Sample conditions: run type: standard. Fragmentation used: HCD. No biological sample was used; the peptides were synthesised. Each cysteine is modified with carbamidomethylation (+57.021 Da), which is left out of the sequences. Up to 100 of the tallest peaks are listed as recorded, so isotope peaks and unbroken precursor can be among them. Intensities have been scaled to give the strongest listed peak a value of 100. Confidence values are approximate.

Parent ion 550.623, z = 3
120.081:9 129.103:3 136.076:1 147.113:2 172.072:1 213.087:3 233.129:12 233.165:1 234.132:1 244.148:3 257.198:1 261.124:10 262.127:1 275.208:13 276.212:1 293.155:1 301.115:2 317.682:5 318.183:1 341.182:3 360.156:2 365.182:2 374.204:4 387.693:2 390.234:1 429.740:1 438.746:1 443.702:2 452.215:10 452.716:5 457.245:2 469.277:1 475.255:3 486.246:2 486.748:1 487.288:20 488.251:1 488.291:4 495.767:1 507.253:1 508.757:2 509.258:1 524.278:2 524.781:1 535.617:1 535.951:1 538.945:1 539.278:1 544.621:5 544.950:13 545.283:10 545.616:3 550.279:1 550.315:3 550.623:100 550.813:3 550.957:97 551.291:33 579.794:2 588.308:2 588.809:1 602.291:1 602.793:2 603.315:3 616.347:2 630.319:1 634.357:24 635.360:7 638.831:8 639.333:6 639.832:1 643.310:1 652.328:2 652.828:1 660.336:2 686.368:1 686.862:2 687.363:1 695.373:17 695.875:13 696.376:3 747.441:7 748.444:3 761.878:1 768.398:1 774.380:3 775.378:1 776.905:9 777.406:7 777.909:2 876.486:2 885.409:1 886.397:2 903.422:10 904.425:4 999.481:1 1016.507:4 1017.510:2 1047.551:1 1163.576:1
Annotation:
120.08,imm. F
129.10,y1-H2O
136.08,imm. Y
147.11,y1
172.07,int. GN
213.09,int. PD
233.13,a2
234.13,a2 13C
244.15,y4 2+
257.20,y2-H2O
261.12,b2
262.13,b2 13C
275.21,y2
276.21,y2 13C
301.12,int. GNE
317.68,y5 2+
318.18,y5 2+ 13C
341.18,int. PDK
360.16,int. FPD
374.20,b3
390.23,y3
429.74,y7-H2O 2+
438.75,y7 2+
457.25,b4-H2O
469.28,y4-H2O
475.26,b4
487.29,y4
488.25,int. FPDK
488.29,y4 13C
495.77,y8 2+
524.28,y9 2+
524.78,y9 2+ 13C
544.62,prec-H2O 3+
544.95,prec-NH3 3+
545.28,prec-NH3 3+ 13C
545.62,prec-NH3 3+ 13C2
550.62,prec 3+
550.96,prec 3+ 13C
551.29,prec 3+ 13C2
579.79,y10-NH3 2+
588.31,y10 2+
588.81,y10 2+ 13C
603.32,b5
616.35,y5-H2O
630.32,y11-NH3 2+
634.36,y5
635.36,y5 13C
638.83,y11 2+
639.33,y11 2+ 13C
639.83,y11 2+ 13C2
643.31,b6-NH3
660.34,b6
686.37,y12-H2O 2+
686.86,y12-NH3 2+
687.36,y12-NH3 2+ 13C
695.37,y12 2+
695.88,y12 2+ 13C
696.38,y12 2+ 13C2
747.44,y6
748.44,y6 13C
768.40,y13-NH3 2+
774.38,b7
775.38,b7 13C
776.91,y13 2+
777.41,y13 2+ 13C
777.91,y13 2+ 13C2
876.49,y7
885.41,b8-H2O
886.40,b8-NH3
903.42,b8
904.43,b8 13C
999.48,b9-NH3
1016.51,b9
1017.51,b9 13C
1047.55,y9
1163.58,b10
Candidates, best first:
#1 PYLTQGNEIFPDKK - 0.99
Modifications: none
Calculated mass: 1648.8461 Da
Share of listed intensity explained: 92%
Backbone bonds with an ion: 13 of 13
Stretches of unproven order: none